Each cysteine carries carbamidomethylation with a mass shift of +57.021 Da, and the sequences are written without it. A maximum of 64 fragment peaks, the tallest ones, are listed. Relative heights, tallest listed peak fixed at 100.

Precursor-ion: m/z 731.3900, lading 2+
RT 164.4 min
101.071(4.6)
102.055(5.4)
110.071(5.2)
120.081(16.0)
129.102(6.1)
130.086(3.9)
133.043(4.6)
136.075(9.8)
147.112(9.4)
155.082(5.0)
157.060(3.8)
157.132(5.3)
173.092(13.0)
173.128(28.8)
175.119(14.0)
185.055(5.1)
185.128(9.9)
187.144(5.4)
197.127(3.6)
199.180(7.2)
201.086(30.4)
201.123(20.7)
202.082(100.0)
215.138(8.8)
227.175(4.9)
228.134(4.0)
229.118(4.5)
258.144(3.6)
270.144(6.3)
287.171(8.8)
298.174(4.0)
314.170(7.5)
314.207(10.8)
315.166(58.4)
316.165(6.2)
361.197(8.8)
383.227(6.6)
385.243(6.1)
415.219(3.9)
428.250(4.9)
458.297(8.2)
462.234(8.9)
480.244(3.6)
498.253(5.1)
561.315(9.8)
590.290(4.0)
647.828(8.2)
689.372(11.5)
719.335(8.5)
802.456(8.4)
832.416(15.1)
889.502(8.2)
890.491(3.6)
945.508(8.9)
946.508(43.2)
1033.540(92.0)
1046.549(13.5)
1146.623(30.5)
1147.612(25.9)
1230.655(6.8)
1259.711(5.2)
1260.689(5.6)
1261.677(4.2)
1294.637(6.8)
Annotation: 175.119 -> y1 +R, 361.197 -> y2 +W, 561.315 -> y4 +SL, 689.372 -> y5 +Q, 802.456 -> y6 +L, 946.508 -> y8 +GS, 1033.540 -> y9 +S, 1146.623 -> y10 +L, 1259.711 -> y11 +L, 202.082 -> b2 +SN, 315.166 -> b3 +L, 428.250 -> b4 +L, 185.055 -> b2-NH3, 498.253 -> b5-NH3, 287.171 -> a3, 173.128 -> LS-CO internal, 199.180 -> LL-CO internal, 201.123 -> LS internal, 227.175 -> LL internal, 228.134 -> NL internal, 258.144 -> LSG internal, 314.207 -> LLS internal, 101.071 -> imm. Q
Proposed peptide: SNLLSGSLQSLWR selected as M+1
Est. probability: 90%
Modifications: none; Elemental formula: C64H105N19O20; Monoisotopic mass: 1459.7783 Da; Explained intensity: 60%; Source protein: Peroxiredoxin-like 2C (PRXL2C, Q7RTV5); Residues the ladder does not order: S1-N2, G6-S7, S10-L11

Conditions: Material from Homo sapiens was analysed. Recorded for this sample: material: cultured cells; medium: RPMI 1640 with 10% fetal calf serum. Peptides were produced with trypsin as the protease. Fragmented by HCD.